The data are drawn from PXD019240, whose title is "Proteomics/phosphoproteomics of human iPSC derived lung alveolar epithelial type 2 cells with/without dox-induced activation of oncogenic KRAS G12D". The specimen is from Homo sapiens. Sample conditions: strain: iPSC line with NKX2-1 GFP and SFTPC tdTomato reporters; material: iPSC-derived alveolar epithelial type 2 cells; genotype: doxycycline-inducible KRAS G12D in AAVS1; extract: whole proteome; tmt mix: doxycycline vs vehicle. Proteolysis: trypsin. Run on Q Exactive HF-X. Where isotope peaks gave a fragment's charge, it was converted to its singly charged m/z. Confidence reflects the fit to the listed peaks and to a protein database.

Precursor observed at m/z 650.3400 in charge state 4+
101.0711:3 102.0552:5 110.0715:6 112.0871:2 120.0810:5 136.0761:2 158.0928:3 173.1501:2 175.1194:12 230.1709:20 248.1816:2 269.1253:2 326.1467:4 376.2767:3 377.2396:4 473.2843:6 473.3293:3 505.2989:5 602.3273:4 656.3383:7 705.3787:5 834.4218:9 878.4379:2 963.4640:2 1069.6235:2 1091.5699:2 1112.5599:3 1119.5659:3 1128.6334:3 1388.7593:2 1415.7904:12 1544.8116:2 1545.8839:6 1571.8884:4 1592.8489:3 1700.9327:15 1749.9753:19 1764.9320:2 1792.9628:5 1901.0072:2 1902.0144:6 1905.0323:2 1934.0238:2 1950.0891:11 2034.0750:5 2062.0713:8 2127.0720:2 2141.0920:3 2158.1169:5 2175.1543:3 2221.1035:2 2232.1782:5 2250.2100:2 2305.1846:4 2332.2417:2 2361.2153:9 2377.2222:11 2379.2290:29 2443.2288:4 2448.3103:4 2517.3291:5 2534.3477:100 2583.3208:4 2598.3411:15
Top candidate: (+229.16)-FQEAEERPK(+229.16)M(+15.99)FEELGQR
Estimated probability: 0.90
Modifications: a TMT 6/10/11-plex tag on the N-terminus, a TMT 6/10/11-plex tag on K9 and oxidation on M10
Chemical formula: C108[13C]8H182N28[15N]2O35S
Calculated monoisotopic mass: 2597.3314 Da
Precursor mass error: -0.2 ppm
Share of listed intensity explained: 36%
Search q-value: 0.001
Taxon: Homo sapiens
Order not shown by the fragments: E3-A4, P8-M10, F11-E12, L14-Q16
Peak annotations: [(175.1194, "y1"), (473.2843, "y4"), (602.3273, "y5"), (878.4379, "y7"), (1764.9320, "y12"), (377.2396, "b1"), (505.2989, "b2"), (705.3787, "b4"), (834.4218, "b5"), (963.4640, "b6"), (1119.5659, "b7"), (158.0928, "y1-NH3"), (1415.7904, "y10-CH4SO"), (1571.8884, "y11-CH4SO"), (1700.9327, "y12-CH4SO"), (1901.0072, "y14-CH4SO"), (2158.1169, "y16-CH4SO"), (2062.0713, "b13-CH4SO"), (2175.1543, "b14-CH4SO"), (2232.1782, "b15-CH4SO"), (1091.5699, "a7"), (2598.3411, "precursor"), (101.0711, "immonium Q"), (102.0552, "immonium E"), (112.0871, "immonium R-NH3"), (120.0810, "immonium F"), (230.1709, "whole tag")]